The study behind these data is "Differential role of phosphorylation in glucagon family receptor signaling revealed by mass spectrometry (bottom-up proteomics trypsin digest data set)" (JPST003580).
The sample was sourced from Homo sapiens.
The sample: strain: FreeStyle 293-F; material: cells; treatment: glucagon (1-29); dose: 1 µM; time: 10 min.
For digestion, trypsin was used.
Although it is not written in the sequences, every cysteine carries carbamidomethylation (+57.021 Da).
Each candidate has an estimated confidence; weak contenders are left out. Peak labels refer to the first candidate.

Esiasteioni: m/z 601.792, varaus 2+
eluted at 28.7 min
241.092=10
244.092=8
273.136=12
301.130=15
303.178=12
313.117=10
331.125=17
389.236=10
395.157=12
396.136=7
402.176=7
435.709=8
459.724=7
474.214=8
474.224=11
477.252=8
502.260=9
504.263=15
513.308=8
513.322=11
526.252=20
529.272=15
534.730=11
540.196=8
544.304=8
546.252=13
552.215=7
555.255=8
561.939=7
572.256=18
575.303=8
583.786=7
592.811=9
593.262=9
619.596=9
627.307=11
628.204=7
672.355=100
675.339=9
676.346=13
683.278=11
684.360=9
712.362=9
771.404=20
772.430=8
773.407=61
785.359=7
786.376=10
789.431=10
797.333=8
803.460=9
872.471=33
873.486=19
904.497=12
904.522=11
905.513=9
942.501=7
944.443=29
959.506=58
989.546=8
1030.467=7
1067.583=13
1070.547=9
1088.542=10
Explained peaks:
| m/z | ion |
|---|---|
| 389.236 | y3 +LEK |
| 504.263 | y4 +D |
| 575.303 | y5 +A |
| 672.355 | y6 +P |
| 773.407 | y7 +T |
| 872.471 | y8 +V |
| 959.506 | y9 +S |
| 1088.542 | y10 +E |
| 244.092 | b2 +NE |
| 331.125 | b3 +S |
| 1070.547 | y10-H2O |
| 313.117 | b3-H2O |
| 797.333 | b8-NH3 |
| 526.252 | int PADLE |
Plausible peptides:
* NESVTPADLEK, probable, 90%
Chemical formula: C50H83N13O21 | Monoisotopic mass: 1201.5826 Da | Matched intensity: 41% | Cleavages seen: 8 of 10 | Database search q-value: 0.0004 | Protein match: Insulin-like growth factor 2 mRNA-binding protein 1 (IGF2BP1, Q9NZI8) | Protein's organism: Homo sapiens | Order not fixed by the main ion series: L9-K11